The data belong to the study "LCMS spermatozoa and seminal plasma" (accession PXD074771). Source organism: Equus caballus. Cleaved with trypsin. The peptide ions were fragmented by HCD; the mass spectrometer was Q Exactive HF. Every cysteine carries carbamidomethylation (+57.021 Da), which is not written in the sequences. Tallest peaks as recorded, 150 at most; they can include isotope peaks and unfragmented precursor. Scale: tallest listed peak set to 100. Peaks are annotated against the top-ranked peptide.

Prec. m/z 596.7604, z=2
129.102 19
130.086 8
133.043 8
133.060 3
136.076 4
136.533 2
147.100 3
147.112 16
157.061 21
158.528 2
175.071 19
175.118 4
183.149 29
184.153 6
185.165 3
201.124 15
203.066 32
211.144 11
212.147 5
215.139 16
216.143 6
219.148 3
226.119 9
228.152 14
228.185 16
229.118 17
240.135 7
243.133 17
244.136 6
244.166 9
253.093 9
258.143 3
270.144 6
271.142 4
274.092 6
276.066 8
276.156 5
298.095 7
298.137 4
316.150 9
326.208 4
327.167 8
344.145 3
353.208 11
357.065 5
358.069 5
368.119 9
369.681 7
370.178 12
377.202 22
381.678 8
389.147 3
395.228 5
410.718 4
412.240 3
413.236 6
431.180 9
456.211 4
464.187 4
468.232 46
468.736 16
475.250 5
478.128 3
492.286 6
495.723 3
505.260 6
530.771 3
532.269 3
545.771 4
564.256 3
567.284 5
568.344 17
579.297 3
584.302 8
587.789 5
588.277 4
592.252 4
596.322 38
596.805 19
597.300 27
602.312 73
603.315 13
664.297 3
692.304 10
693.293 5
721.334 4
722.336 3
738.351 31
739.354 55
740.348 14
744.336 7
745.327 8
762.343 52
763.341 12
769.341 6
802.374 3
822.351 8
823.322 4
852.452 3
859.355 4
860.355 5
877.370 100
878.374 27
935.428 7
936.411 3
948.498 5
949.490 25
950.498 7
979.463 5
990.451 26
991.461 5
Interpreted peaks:
129.102	y1-18
130.086	y1-17
133.043	imm(C(cam))
147.112	y1
175.071	a2
203.066	b2
258.143	y2-18
276.156	y2
298.137	b3-18
316.150	b3
327.167	int(PQT)
344.145	int(DID)
377.202	y3
381.678	y6^2
389.147	int(IDC)
431.180	b4
456.211	int(PQTE)
495.723	y8^2
505.260	y4
584.302	y5-18
602.312	y5
603.315	y5 13C
744.336	y6-18
745.327	y6-17
762.343	y6
763.341	y6 13C
859.355	y7-18
860.355	y7-17
877.370	y7
878.374	y7 13C
990.451	y8
991.461	y8 13C
What it could be:
1. SDIDCPQTEK, 99%
Modified residues: only the fixed ones
Formula: C47H77N13O21S
Bond coverage: 8 of 9
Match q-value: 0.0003
Precursor neutral mass: 1191.506 Da
Order taken from the database: S1-D2